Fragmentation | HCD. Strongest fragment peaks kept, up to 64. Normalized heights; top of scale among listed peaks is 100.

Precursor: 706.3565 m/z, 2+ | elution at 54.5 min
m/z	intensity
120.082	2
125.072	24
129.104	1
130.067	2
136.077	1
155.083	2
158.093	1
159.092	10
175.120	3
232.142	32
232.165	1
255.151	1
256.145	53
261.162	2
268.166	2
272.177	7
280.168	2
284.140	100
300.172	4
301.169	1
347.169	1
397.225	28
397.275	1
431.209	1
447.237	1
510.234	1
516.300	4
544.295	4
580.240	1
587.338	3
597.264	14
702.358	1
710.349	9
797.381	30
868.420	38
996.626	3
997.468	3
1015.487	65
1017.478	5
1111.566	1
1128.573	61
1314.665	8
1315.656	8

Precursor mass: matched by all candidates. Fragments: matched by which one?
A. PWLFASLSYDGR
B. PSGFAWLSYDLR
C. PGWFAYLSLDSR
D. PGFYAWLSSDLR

A. The number of matched b and y ions is 15 for A, 2 for B, 3 for C and 3 for D.

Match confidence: 99%
Annotated peaks: y1 175.120, y2 232.142, y3 347.169, y4 510.234, y5 597.264, y6 710.349, y7 797.381, y8 868.420, y9 1015.487, y10 1128.573, y11 1314.665, b2 284.140, b3 397.225, b4 544.295, b6 702.358, y1-NH3 158.093, y5-NH3 580.240, y9-H2O 997.468, a2 256.145, a4 516.300, int LF 261.162, int WL-CO 272.177, int WL 300.172, imm. F 120.082, imm. Y 136.077, imm. W 159.092